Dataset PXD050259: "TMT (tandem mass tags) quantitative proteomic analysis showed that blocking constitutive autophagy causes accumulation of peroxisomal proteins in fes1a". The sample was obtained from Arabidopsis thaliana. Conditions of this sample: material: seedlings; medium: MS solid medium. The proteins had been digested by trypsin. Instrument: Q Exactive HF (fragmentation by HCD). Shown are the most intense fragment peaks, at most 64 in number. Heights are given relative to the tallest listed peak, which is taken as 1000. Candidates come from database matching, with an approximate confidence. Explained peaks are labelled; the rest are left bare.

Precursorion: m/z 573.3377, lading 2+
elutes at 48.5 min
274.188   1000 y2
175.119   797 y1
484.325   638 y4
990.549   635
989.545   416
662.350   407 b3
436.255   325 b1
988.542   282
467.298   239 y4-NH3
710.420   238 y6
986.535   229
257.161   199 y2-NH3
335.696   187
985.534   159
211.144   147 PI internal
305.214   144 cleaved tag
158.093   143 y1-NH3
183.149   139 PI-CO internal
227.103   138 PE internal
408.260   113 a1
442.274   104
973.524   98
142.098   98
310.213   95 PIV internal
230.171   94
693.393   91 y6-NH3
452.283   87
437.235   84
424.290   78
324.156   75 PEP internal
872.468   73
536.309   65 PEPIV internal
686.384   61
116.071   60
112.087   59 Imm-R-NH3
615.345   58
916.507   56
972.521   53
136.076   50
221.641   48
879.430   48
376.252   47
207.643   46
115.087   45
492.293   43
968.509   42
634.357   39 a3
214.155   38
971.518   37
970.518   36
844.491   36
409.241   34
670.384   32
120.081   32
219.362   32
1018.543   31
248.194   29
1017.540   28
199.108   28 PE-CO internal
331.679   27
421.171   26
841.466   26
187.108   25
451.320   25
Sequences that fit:
1. (tmtpro)-MPEPIVR: more likely than not
Precursor neutral mass: 1144.661 Da